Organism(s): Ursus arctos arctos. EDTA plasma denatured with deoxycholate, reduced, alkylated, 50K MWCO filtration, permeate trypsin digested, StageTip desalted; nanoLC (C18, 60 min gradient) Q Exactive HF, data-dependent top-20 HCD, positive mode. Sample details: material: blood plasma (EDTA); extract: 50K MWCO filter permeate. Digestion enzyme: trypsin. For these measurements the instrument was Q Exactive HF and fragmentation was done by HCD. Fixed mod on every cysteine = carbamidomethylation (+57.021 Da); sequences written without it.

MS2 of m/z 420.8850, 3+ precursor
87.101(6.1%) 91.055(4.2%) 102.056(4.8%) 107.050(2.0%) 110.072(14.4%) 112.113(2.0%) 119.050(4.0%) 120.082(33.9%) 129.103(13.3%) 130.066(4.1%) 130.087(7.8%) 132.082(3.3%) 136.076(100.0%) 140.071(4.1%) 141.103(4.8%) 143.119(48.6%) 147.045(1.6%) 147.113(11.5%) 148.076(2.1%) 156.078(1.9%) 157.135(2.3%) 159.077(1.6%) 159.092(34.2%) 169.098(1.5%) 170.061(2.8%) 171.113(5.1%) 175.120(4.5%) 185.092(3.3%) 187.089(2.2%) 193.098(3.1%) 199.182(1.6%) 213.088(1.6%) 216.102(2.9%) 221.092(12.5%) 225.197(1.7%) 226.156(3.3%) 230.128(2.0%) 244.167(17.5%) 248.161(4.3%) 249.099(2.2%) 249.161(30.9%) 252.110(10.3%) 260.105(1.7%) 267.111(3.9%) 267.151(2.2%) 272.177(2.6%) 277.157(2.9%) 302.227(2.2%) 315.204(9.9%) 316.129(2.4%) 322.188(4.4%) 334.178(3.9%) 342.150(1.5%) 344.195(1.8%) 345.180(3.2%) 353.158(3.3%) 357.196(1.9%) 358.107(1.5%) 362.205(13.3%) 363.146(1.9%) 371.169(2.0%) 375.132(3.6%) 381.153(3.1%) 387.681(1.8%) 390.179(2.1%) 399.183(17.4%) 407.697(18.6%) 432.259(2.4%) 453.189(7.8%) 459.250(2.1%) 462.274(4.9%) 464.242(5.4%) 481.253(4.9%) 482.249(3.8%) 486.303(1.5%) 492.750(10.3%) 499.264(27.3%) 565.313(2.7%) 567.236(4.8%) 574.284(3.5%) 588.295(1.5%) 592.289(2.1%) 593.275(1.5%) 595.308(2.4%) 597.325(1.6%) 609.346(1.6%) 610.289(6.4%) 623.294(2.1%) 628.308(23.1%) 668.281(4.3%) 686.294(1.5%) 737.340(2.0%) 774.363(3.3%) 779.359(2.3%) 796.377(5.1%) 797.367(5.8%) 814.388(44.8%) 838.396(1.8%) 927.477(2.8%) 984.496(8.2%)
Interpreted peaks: 147.113 y1, 248.161 y2, 362.205 y3, 499.264 y4, 628.308 y5, 814.388 y6, 407.697 y6²⁺, 927.477 y7, 464.242 y7²⁺, 984.496 y8, 492.750 y8²⁺, 574.284 y9²⁺, 277.157 b2, 334.178 b3, 129.103 y1-H2O, 130.087 y1-NH3, 344.195 y3-H2O, 345.180 y3-NH3, 481.253 y4-H2O, 796.377 y6-H2O, 797.367 y6-NH3, 399.183 y6-NH3²⁺, 249.161 a2, 143.119 GI-CO internal, 171.113 GI internal, 193.098 YG-CO internal, 221.092 YG internal, 249.099 EH-H2O internal, 252.110 HN internal, 267.111 EH internal, 316.129 WE internal, 353.158 HNT internal, 357.196 GIW internal, 363.146 EHN-H2O internal, 381.153 EHN internal, 453.189 WEH internal, 567.236 WEHN internal, 102.056 immonium E, 110.072 immonium H, 136.076 immonium Y, 159.092 immonium W
Peptide matches:
1. IYGIWEHNTK, confident, 99%
Modifications: none
Calculated monoisotopic mass: 1259.6299 Da
Matched intensity: 72%
Backbone bonds with an ion: 9 of 9
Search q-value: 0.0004
Precursor neutral mass: 1259.633 Da